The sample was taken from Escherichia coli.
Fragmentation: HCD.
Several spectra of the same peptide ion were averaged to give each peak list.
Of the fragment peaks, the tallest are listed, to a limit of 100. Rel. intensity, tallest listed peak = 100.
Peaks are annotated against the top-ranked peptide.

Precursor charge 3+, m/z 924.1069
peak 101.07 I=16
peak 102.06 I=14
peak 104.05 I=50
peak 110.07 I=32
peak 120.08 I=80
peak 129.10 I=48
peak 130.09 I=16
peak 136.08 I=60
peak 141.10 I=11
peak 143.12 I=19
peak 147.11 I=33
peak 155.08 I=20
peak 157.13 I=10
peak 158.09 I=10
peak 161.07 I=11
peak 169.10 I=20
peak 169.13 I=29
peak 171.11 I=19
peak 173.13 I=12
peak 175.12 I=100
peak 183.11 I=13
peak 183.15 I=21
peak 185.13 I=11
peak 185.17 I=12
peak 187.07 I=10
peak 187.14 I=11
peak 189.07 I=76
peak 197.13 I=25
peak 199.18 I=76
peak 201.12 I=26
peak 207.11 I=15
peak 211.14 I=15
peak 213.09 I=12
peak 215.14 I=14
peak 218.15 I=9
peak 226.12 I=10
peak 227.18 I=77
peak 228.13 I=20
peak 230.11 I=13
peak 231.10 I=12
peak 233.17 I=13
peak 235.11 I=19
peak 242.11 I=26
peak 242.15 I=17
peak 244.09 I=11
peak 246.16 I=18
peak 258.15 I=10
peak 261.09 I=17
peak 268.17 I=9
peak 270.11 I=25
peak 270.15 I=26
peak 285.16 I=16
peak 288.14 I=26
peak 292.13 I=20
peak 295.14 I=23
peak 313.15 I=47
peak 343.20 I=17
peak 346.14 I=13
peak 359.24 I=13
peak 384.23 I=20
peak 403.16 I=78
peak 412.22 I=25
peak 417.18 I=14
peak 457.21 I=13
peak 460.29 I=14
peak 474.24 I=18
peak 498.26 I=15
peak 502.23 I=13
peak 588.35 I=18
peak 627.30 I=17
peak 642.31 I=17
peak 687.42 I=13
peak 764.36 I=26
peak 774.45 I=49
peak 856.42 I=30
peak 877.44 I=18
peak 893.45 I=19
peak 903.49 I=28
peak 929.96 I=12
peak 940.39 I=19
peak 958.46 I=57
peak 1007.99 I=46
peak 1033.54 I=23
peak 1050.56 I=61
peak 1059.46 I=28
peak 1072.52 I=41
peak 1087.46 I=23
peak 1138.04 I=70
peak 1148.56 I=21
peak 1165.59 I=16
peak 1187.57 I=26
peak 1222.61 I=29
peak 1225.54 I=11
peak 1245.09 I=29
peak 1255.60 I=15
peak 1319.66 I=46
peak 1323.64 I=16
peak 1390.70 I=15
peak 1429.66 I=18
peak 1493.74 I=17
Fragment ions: 175.12 (y1), 246.16 (y2), 359.24 (y3), 460.29 (y4), 588.35 (y5), 687.42 (y6), 774.45 (y7), 903.49 (y8), 1050.56 (y9), 1165.59 (y10), 1222.61 (y11), 1319.66 (y12), 1493.74 (y14), 189.07 (b2), 288.14 (b3), 403.16 (b4), 502.23 (b5), 158.09 (y1-NH3), 1033.54 (y9-NH3), 1148.56 (y10-NH3), 161.07 (a2), 474.24 (a5), 242.11 (internal-SPG), 270.11 (internal-PGD), 343.20 (internal-QTI), 417.18 (internal-PGDF), 101.07 (Imm-Q), 102.06 (Imm-E), 104.05 (Imm-M), 120.08 (Imm-F)
Putative peptide: MGVDVM[+15.9949]EVGFPVSSPGDFESVQTIAR
Estimated confidence: near certain
Formula: C120H188N30O41S2
Theoretical neutral mass: 2769.2990 Da
Bond coverage: 17 of 25
Protein match: 2-isopropylmalate synthase (leuA, P09151)